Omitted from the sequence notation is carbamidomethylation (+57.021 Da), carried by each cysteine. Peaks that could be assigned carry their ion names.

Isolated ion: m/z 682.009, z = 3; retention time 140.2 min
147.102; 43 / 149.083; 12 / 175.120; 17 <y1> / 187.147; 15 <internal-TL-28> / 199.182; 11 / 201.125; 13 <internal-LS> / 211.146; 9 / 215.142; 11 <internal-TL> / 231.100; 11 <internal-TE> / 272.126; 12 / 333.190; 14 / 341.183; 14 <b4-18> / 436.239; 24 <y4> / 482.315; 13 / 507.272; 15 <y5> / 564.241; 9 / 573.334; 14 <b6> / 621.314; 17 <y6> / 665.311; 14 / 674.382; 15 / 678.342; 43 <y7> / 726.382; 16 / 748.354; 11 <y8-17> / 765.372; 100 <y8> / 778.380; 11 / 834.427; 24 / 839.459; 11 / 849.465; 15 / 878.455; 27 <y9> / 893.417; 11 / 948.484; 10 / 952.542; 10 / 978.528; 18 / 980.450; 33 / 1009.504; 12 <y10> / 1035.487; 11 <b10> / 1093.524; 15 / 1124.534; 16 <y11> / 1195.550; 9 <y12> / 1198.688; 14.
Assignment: GTLSITEFADMLSGNAGGFR
Conf.: very high, 99%
Mods: none; Elemental formula: C88H138N24O30S; Calculated mass: 2042.9731 Da; Intensity explained: 53%; Measured neutral mass: 2043.005 Da; Cleavage: one end was not made by the enzyme; Order taken from the database: G1-T6, E7-F8, G17-F19

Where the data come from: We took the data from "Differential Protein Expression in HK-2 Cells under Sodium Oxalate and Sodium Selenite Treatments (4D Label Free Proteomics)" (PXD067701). Species: Homo sapiens. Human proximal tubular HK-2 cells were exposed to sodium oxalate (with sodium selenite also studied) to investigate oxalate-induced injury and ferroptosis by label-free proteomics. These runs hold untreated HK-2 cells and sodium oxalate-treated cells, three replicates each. Recorded for this sample: strain: HK-2; material: cells. Enzyme used for proteolysis: trypsin. For these measurements the instrument was Q Exactive and fragmentation was done by HCD.